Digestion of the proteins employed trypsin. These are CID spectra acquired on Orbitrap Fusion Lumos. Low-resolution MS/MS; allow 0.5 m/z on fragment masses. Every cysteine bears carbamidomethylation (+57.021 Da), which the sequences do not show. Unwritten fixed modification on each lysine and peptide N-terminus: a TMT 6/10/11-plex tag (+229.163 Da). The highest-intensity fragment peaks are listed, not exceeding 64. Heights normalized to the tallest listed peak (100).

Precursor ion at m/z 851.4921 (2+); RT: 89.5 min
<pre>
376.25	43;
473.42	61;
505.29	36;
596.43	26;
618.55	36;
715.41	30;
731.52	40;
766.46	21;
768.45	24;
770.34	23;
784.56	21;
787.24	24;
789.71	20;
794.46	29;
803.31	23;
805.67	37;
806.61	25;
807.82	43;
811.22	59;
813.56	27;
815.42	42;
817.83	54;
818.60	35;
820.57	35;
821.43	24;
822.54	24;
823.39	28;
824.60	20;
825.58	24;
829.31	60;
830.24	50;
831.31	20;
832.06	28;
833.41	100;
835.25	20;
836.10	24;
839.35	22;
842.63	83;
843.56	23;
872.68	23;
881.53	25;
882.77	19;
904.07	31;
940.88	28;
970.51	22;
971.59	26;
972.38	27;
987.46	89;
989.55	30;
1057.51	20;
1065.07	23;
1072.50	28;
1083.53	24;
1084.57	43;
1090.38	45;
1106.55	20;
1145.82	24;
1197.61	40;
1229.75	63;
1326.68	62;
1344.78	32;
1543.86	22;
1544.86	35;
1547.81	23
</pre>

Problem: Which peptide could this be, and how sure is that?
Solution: QDLEQQLLEK (secure)

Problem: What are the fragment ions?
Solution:
  376.25 y1
  505.29 y2
  618.55 y3
  731.52 y4
  987.46 y6
  1229.75 y8
  1344.78 y9
  715.41 b4
  971.59 b6
  1084.57 b7
  1197.61 b8
  1326.68 b9
  970.51 y6-NH3
  842.63 parent-H2O^2

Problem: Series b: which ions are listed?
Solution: b4, b6, b7, b8 and b9.